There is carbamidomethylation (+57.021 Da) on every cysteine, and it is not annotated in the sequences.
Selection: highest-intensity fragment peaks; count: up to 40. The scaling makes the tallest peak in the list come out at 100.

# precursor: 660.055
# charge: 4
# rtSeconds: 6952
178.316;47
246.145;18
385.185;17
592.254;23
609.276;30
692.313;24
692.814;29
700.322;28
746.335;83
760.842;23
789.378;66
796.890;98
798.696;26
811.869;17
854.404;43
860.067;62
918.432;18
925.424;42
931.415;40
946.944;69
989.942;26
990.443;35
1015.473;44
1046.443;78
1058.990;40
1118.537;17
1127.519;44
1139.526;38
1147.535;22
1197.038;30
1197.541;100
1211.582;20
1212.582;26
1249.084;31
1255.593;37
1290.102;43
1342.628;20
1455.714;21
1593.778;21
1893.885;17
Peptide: LDDLWEDITHSLHDQGHSHLGDP 99%
Mods: none
Calculated mass: 2636.1892 Da
Bonds covered: 16 of 22
From protein: Apolipoprotein A-V (APOA5, Q6Q788)
Residues: 344-366
Measured neutral mass: 2636.191 Da
Residues whose order the peaks leave open: L1-D2, L4-W5, D7-T9, L20-G21, D22-P23
Peak identities:
| m/z | ion |
|---|---|
| 796.890 | c13^2 |
| 746.335 | z7 |
| 1046.443 | z10 |
| 946.944 | c16^2 |
| 789.378 | c6 |
| 1015.473 | c17^2 |
| 1127.519 | c19^2 |
| 854.404 | c14^2 |
| 925.424 | z17^2 |
| 1058.990 | c18^2 |
| 931.415 | z9 |
| 1139.526 | z20^2 |
| 1255.593 | c10 |
| 990.443 | z18^2 13C |
| 609.276 | z6 |
| 1197.038 | z21^2 |
| 692.814 | z13^2 13C |
| 700.322 | y13^2 |
| 989.942 | z18^2 |
| 1212.582 | c21^2 |
| 692.313 | z13^2 |
| 760.842 | z14^2 |
| 592.254 | z11^2 |
| 1147.535 | y20^2 |
| 1455.714 | c12 |
| 1342.628 | c11 |
| 918.432 | c15^2 |
| 246.145 | c2 |
| 385.185 | z4 |
| 1118.537 | c9 |

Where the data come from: In terms of species, the sample is from Homo sapiens. The sample: method: Orbitrap Fusion Lumos, trypsin digest, EThcD. The proteins underwent trypsin digestion. The fragments were produced by EThcD.